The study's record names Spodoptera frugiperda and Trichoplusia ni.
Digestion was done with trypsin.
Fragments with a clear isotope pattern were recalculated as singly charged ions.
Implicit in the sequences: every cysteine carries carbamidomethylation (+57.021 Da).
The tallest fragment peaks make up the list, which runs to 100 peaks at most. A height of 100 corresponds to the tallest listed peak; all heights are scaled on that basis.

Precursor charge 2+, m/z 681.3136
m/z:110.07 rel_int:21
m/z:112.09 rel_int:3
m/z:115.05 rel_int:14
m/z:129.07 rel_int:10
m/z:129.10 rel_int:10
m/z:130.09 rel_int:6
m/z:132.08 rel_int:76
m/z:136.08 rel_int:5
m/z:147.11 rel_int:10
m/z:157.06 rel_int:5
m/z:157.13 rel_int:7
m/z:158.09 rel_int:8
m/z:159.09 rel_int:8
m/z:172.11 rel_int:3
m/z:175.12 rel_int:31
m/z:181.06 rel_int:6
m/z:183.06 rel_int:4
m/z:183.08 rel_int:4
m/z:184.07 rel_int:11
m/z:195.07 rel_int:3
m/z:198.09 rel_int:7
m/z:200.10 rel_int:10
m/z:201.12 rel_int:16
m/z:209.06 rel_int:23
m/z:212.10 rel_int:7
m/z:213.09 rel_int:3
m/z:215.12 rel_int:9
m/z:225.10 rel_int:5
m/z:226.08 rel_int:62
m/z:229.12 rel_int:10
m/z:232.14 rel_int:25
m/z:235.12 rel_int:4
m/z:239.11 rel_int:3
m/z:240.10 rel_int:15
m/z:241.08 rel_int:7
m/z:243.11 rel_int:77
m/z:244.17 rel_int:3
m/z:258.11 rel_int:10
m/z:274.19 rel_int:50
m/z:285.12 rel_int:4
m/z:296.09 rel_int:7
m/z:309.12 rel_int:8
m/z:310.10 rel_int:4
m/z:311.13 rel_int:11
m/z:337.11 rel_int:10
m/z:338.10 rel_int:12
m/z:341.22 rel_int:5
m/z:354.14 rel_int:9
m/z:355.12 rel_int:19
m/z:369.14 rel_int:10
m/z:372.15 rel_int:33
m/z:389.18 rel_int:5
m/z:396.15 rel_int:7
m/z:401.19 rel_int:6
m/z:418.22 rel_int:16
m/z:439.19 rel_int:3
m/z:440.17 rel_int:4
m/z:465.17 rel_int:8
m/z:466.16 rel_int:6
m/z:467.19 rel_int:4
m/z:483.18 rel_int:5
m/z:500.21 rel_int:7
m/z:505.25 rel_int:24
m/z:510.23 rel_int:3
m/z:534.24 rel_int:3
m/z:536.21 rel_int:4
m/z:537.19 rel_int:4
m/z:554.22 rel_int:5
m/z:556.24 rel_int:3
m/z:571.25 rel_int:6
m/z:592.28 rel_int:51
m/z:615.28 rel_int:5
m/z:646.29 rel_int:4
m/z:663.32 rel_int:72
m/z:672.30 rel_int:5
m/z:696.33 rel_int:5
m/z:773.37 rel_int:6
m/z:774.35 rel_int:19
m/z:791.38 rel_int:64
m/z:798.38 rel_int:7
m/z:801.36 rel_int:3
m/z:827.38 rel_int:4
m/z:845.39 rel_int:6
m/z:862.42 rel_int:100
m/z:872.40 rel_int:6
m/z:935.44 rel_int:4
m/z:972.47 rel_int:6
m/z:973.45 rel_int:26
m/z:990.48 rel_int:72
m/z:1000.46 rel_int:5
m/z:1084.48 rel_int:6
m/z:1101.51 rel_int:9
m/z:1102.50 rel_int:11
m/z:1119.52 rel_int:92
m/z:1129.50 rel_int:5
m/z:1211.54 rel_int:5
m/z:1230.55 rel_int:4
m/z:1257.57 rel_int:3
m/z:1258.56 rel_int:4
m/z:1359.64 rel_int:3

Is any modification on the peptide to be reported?
No reportable modification.

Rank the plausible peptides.
NQEQAQASSWGR (high, 99%)

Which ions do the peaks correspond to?
175.12: y1 +R, 232.14: y2 +G, 418.22: y3 +W, 505.25: y4 +S, 592.28: y5 +S, 663.32: y6 +A, 791.38: y7 +Q, 862.42: y8 +A, 990.48: y9 +Q, 1119.52: y10 +E, 243.11: b2 +NQ, 372.15: b3 +E, 500.21: b4 +Q, 571.25: b5 +A, 158.09: y1-NH3, 401.19: y3-NH3, 646.29: y6-NH3, 773.37: y7-H2O, 774.35: y7-NH3, 845.39: y8-NH3, 972.47: y9-H2O, 973.45: y9-NH3, 1101.51: y10-H2O, 1102.50: y10-NH3, 1230.55: y11-NH3, 615.28: y11-H2O 2+, 225.10: b2-H2O, 226.08: b2-NH3, 354.14: b3-H2O, 355.12: b3-NH3, 483.18: b4-NH3, 554.22: b5-NH3, 215.12: a2, 672.30: prec-H2O 2+, 172.11: internal-QA-CO, 200.10: internal-QA, 240.10: internal-QE-H2O, 258.11: internal-QE, 112.09: R-NH3 immonium, 159.09: W immonium

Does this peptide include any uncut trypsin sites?
Count: 0.

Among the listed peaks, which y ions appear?
y1, y2, y3, y4, y5, y6, y7, y8, y9 and y10.